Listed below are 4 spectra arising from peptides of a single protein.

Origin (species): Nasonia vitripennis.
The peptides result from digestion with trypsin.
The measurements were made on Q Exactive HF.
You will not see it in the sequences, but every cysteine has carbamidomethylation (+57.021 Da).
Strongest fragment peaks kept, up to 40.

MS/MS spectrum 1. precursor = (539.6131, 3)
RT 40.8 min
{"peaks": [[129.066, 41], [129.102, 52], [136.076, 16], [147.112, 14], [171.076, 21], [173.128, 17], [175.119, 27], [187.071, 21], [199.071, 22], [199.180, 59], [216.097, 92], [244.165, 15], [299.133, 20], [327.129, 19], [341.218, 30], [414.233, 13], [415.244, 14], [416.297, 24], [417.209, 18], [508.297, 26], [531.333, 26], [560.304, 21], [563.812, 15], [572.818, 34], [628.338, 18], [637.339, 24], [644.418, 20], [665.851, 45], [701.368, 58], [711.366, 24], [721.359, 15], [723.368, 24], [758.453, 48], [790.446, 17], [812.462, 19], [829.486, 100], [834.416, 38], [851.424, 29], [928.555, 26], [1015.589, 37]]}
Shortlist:
1. TNAGEESVANLDKIR, almost certain
Ion assignments: 129.066 is int(AG), 175.119 is y1, 187.071 is int(GE), 199.071 is b2-NH3, 216.097 is b2, 327.129 is b4-NH3, 415.244 is y7^2, 416.297 is y3, 508.297 is y9^2, 563.812 is y10-H2O^2, 572.818 is y10^2, 628.338 is y11-H2O^2, 637.339 is y11^2, 665.851 is y12^2, 701.368 is y13^2, 758.453 is y6, 812.462 is y7-NH3, 829.486 is y7, 928.555 is y8, 1015.589 is y9

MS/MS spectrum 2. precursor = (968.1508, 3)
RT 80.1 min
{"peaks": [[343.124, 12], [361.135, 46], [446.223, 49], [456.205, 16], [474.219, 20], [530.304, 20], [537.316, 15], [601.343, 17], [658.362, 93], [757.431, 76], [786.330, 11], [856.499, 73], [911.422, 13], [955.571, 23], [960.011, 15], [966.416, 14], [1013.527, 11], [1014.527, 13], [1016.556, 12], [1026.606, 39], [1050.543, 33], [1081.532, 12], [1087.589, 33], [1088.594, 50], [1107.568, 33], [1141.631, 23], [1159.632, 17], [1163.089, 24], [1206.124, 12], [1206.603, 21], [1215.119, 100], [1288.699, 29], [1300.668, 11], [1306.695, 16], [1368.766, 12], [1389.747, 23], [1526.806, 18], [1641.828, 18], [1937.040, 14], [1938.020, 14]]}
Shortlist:
1. TSDGISQNYPVVDHTFDAVVVGAGGAGLR, almost certain
Ion assignments: 343.124 is b4-H2O, 361.135 is b4, 446.223 is a5, 456.205 is b5-H2O, 474.219 is b5, 530.304 is y6, 601.343 is y7, 658.362 is y8, 757.431 is y9, 786.330 is b8-NH3, 856.499 is y10, 955.571 is y11, 960.011 is y20-H2O^2, 966.416 is b9, 1026.606 is y12, 1050.543 is y21^2, 1107.568 is y22^2, 1141.631 is y13, 1163.089 is y23-NH3^2, 1206.603 is y24-NH3^2, 1215.119 is y24^2, 1288.699 is y14, 1389.747 is y15, 1526.806 is y16, 1641.828 is y17

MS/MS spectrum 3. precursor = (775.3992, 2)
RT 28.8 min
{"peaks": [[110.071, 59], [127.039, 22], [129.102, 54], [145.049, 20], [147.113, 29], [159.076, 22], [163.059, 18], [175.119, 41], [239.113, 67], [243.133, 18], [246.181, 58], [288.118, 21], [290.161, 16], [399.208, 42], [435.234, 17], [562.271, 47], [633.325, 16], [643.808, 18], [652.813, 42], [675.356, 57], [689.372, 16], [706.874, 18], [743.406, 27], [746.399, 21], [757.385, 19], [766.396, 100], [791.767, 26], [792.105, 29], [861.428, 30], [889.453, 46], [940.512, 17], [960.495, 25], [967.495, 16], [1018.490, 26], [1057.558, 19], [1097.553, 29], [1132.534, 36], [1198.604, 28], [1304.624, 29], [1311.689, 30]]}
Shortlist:
1. HTLTHVDINTGDVK, almost certain
Ion assignments: 110.071 is H immonium, 129.102 is y1-H2O, 147.113 is y1, 159.076 is int(TG), 239.113 is b2, 246.181 is y2, 435.234 is b4-H2O, 633.325 is y6, 643.808 is b12-H2O^2, 652.813 is b12^2, 689.372 is b6, 706.874 is y13^2, 746.399 is y7, 766.396 is p-H2O^2, 861.428 is y8, 960.495 is y9, 1097.553 is y10, 1198.604 is y11, 1304.624 is b12, 1311.689 is y12

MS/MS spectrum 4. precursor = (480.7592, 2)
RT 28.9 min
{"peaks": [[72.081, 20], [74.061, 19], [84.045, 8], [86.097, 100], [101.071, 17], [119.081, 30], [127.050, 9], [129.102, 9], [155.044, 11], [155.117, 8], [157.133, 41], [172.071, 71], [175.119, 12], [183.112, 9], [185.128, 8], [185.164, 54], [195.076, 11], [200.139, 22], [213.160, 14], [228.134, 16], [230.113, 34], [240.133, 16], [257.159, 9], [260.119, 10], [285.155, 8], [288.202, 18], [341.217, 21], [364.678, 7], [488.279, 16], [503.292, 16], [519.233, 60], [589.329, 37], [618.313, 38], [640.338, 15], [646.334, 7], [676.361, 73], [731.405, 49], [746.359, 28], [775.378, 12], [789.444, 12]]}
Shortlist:
1. GNISTAELR, almost certain
Ion assignments: 74.061 is T immonium, 84.045 is E-H2O immonium, 86.097 is L/I immonium, 155.044 is b2-NH3, 172.071 is b2, 175.119 is y1, 257.159 is a3, 285.155 is b3, 288.202 is y2, 488.279 is y4, 589.329 is y5, 676.361 is y6, 789.444 is y7

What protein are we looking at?
Succinate dehydrogenase [ubiquinone] flavoprotein subunit, mitochondrial (100119074, A0A7M6UDF0).

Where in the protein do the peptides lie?
TSDGISQNYPVVDHTFDAVVVGAGGAGLR (44-72), TNAGEESVANLDKIR (483-497), GNISTAELR (501-509), HTLTHVDINTGDVK (622-635).

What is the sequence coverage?
10% (67 of 661 residues).